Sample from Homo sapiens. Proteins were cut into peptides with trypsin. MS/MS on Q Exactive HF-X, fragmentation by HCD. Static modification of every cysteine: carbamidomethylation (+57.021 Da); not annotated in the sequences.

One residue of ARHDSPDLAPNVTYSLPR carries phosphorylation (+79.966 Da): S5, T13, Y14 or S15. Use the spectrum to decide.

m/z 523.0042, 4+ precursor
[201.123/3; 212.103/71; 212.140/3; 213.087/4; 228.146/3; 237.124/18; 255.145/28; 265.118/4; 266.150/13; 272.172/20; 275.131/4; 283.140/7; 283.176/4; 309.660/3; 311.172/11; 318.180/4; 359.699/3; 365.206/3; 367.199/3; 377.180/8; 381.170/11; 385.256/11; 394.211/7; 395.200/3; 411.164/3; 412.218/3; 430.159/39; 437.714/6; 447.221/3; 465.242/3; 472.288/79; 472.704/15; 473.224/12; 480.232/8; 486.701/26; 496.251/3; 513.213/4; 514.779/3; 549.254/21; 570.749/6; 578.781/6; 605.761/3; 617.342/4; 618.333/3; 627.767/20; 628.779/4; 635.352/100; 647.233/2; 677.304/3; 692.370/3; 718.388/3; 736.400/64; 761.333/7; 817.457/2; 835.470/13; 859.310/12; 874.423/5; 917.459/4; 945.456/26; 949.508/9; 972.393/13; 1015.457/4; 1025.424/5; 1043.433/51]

It is on S5, making the peptide ARHDS[Phospho]PDLAPNVTYSLPR. b7^2 at 430.159, y6 at 736.400 and b9 at 1043.433 will fit S5 but will not fit T13. It is S5, and not Y14, that fits y5 at 635.352, y6 at 736.400 and b9 at 1043.433. Ion(s) y4 at 472.288, y5 at 635.352 and y6 at 736.400: match for S5, no match for S15.

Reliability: confident
Peak assignments: 272.172 y2 +PR, 385.256 y3 +L, 472.288 y4 +S, 635.352 y5 +Y, 318.180 y5^2, 736.400 y6 +T, 835.470 y7 +V, 949.508 y8 +N, 228.146 b2 +AR, 365.206 b3 +H, 480.232 b4 +D, 647.233 b5 +S[Phospho], 859.310 b7 +PD, 430.159 b7^2, 972.393 b8 +L, 486.701 b8^2, 1043.433 b9 +A, 570.749 b10^2 +P, 627.767 b11^2 +N, 677.304 b12^2 +V, 255.145 y2-17, 617.342 y5-18, 718.388 y6-18, 359.699 y6-18^2, 817.457 y7-18, 514.779 y9-18^2, 549.254 b5-98, 275.131 b5-98^2, 761.333 b7-98, 381.170 b7-98^2, 874.423 b8-98, 437.714 b8-98^2, 945.456 b9-98, 1025.424 b9-18, 513.213 b9-18^2, 578.781 b11-98^2, 201.123 VT internal, 212.103 PN internal, 213.087 PD internal, 237.124 TY-28 internal, 265.118 TY internal, 283.140 APN internal, 311.172 PNV internal, 412.218 PNVT internal